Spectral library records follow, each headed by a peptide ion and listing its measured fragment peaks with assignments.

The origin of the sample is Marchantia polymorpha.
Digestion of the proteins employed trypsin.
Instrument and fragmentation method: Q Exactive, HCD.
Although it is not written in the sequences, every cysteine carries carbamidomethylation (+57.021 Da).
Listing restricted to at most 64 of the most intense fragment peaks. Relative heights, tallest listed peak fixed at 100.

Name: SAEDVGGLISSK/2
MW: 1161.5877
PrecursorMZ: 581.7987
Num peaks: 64
102.056 15 immonium E
110.072 9
120.081 58
129.102 20 y1-H2O
130.087 5 y1-NH3
131.082 36 a2
136.076 8
143.118 7
147.077 6
147.113 11 y1
155.082 6
159.077 32 b2
171.113 41
173.129 8
175.120 8
178.054 5
185.165 21
187.109 5
187.146 9
197.131 5
198.077 9
200.140 8
201.124 8
210.027 12
213.160 20
215.139 24
216.099 5
221.129 7
239.177 13
243.135 9
245.078 12
249.125 13
284.197 62 int(GLI)
285.200 67
288.120 6 b3
297.145 15
298.147 18
309.182 100
316.189 5
321.178 19 y3
332.163 12
350.174 6
355.272 8
356.275 15
375.138 6
384.271 9
403.148 10 b4
434.262 10 y4
474.220 5
538.284 10 y11^2+
563.157 5
573.278 8
604.368 8 y6
661.390 40 y7
686.386 5
686.886 7
742.399 5
750.906 22
760.456 13 y8
815.422 12
875.482 12 y9
878.387 9
1004.512 9
1005.530 5
P(correct): 0.90

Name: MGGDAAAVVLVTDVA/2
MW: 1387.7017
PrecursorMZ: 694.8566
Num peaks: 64
101.071 13
102.056 12
104.053 26 immonium M
110.072 11
120.081 37
129.102 23
136.076 18
143.118 12
147.077 22
171.076 11
173.092 17
183.113 16
183.149 31
185.165 35
187.108 31
189.124 56 y2
200.139 12
201.125 19
211.145 21
213.160 53
215.104 24
215.140 20
216.099 22
217.082 45
242.150 17 int(AAV)
288.156 11
296.198 20
298.140 26 int(VTD-H2O)
312.230 17 int(VVL)
313.188 28 int(AAAV)
316.150 56 int(VTD)
329.182 11
361.118 15 b4
386.687 45
414.146 13 b5-H2O
415.218 13 int(VTDV)
429.233 34 int(LVTD)
443.233 50
453.283 14
457.242 12
462.288 32
484.325 17
492.763 19
503.192 13 b6
510.291 12
528.304 29
534.283 11
542.254 26
557.236 11
574.227 36 b7
588.309 16
614.836 32
615.329 18
628.274 11
641.324 22
673.298 74 b8
713.431 41
714.426 14
772.366 100 b9
885.449 68 b10
886.440 18
923.568 86
977.499 14
984.513 12 b11
P(correct): 0.99